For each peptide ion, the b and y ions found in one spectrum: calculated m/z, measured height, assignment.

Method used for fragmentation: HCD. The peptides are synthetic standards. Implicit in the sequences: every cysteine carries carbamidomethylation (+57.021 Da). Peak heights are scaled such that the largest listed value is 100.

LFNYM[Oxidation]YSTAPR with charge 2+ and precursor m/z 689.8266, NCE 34
175.119 100 y1
261.160 35 b2
272.172 24 y2
375.203 27 b3
444.257 18 y4
531.289 20 y5
694.352 57 y6
841.387 44 y7
1004.451 20 y8
1118.494 36 y9

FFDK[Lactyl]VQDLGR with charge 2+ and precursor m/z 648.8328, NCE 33
175.119 20 y1
232.140 13 y2
295.144 12 b2
345.224 34 y3
410.171 8 b3
444.251 2 y7++
460.251 17 y4
561.777 1 b9++
575.299 2 y9++
588.310 55 y5
610.287 8 b4
687.378 58 y6
709.356 1 b5
887.495 33 y7
952.441 1 b7
1002.521 100 y8
1122.547 4 b9
1149.590 12 y9

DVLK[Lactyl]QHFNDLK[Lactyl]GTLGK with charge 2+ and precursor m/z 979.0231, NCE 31
147.113 81 y1
204.134 82 y2
215.103 100 b2
317.218 16 y3
418.266 7 y4
475.287 63 y5
528.303 14 b4
582.817 10 y10++
585.283 41 b9++
675.404 17 y6
770.394 19 b12++
788.488 31 y7
793.420 15 b6
815.433 24 y13++
871.975 3 y14++
921.510 8 y15++
940.489 18 b7
1017.557 26 y9
1054.532 4 b8
1164.626 11 y10
1169.559 56 b9
1282.643 48 b10
1301.685 55 y11
1482.759 24 b11
1539.780 21 b12
1629.859 3 y13